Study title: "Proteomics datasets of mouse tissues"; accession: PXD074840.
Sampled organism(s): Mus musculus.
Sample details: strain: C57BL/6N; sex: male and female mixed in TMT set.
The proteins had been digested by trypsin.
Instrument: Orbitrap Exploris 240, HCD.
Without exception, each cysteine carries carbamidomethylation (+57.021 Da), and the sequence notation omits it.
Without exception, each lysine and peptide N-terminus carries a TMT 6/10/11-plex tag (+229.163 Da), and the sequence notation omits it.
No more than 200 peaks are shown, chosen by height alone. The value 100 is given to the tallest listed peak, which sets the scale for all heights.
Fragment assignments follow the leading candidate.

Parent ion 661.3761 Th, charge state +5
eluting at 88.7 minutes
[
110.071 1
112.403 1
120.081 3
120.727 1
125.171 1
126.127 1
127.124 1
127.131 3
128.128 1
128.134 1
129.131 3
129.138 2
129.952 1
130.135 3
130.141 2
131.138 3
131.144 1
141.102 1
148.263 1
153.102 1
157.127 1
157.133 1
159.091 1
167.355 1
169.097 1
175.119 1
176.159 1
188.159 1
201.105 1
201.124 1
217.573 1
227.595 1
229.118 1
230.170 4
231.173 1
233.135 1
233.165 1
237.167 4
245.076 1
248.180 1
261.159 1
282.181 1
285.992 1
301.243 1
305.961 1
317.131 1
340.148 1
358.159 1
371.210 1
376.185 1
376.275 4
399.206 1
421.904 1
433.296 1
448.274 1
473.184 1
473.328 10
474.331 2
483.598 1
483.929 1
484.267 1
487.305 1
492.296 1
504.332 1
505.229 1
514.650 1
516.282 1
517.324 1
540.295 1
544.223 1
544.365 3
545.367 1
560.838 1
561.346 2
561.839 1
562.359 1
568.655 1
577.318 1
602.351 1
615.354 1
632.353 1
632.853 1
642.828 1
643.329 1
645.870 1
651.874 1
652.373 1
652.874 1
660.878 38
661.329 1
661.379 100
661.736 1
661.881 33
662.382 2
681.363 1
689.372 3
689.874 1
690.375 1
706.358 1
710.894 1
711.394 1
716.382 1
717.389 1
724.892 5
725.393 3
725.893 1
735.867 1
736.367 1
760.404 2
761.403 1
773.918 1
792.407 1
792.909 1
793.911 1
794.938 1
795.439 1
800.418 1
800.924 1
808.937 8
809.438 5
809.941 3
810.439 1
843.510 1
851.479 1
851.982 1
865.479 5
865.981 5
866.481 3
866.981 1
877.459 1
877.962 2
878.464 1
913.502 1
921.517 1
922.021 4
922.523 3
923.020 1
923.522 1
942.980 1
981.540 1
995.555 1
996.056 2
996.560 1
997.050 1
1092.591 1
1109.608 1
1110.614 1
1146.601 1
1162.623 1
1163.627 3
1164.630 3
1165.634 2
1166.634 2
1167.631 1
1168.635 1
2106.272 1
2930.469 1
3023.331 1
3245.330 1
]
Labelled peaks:
376.275,y(1)
473.328,y(2)
237.167,y(2)²⁺
544.365,y(3)
843.510,y(6)
448.274,b(2)
577.318,b(3)
706.358,b(4)
632.353,b(7)²⁺
689.372,b(8)²⁺
724.892,b(9)²⁺
808.937,b(11)²⁺
865.479,b(12)²⁺
922.021,b(13)²⁺
995.555,b(14)²⁺
1109.608,b(16)²⁺
716.382,b(9)-NH3²⁺
800.418,b(11)-NH3²⁺
913.502,b(13)-NH3²⁺
661.379,parent⁵⁺
141.102,int(AP-CO)
169.097,int(AP)
201.124,int(ID-CO)
229.118,int(ID)
233.165,int(IF-CO)
245.076,int(DE)
261.159,int(IF)
282.181,int(PAI)
340.148,int(IDE-H2O)
358.159,int(IDE)
376.185,int(FID)
473.184,int(DELD)
487.305,int(EK)
505.229,int(FIDE)
120.081,immonium F
230.170,intact tag
126.127,reporter
127.124,reporter
127.131,reporter
128.128,reporter
128.134,reporter
129.131,reporter
129.138,reporter
130.135,reporter
130.141,reporter
131.138,reporter
131.144,reporter
231.173,intact tag isotope
474.331,y(2) isotope
545.367,y(3) isotope
632.853,b(7)²⁺ isotope
689.874,b(8)²⁺ isotope
690.375,b(8)²⁺ 2nd isotope
725.393,b(9)²⁺ isotope
725.893,b(9)²⁺ 2nd isotope
800.924,b(11)-NH3²⁺ isotope
809.438,b(11)²⁺ isotope
809.941,b(11)²⁺ 2nd isotope
810.439,b(11)²⁺ 3rd isotope
865.981,b(12)²⁺ isotope
866.481,b(12)²⁺ 2nd isotope
866.981,b(12)²⁺ 3rd isotope
922.523,b(13)²⁺ isotope
923.020,b(13)²⁺ 2nd isotope
923.522,b(13)²⁺ 3rd isotope
996.056,b(14)²⁺ isotope
996.560,b(14)²⁺ 2nd isotope
Top hit: AFEEAEKNAPAIIFIDELDAIAPK
Reliability: near certain, 99%
Modifications: only the fixed ones
Molecular formula: C144[13C]12H247N30[15N]3O44
Explained intensity: 62%
Bonds covered: 15 of 23
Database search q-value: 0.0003
Organism: Mus musculus
Measured neutral mass: 3301.844 Da